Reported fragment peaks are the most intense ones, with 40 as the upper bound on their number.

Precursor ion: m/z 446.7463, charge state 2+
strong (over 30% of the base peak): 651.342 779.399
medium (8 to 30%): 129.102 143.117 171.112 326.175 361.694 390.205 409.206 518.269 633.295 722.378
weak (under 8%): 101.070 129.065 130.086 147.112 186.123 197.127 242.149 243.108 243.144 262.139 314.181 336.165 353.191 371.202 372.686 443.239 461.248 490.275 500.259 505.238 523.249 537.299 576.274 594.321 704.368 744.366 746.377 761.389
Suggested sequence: IGAGGKFDK
How sure: 99%
Lower-ranked matches: none found
Formula: C40H65N11O12
Precursor mass error: -3.8 ppm
Bonds covered: 8 of 8
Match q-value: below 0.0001
Protein match: DNA gyrase subunit B (gyrB, A5FHP2)
Protein's organism: Flavobacterium johnsoniae
Neutral mass: 891.478 Da
Order not shown by the fragments: none
Peak annotations: 101.070 internal-GA-CO, 129.065 internal-GA, 129.102 y1-H2O, 130.086 y1-NH3, 143.117 a2, 147.112 y1, 171.112 b2, 186.123 internal-GK, 242.149 b3, 243.108 internal-GAGG, 243.144 internal-GGK, 262.139 y2, 314.181 internal-AGGK, 326.175 y6 2+, 361.694 y7 2+, 390.205 y8 2+, 409.206 y3, 537.299 y4, 594.321 y5, 651.342 y6, 704.368 y7-H2O, 722.378 y7, 746.377 b8, 761.389 y8-H2O, 779.399 y8

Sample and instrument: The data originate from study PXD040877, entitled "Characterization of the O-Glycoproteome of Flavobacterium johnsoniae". Taxon: Flavobacterium johnsoniae UW101. Sample conditions: strain: UW101; extract: SDS-PAGE gel bands, trypsin digest. The sample was digested using trypsin. Instrument for these spectra: Orbitrap Fusion Lumos.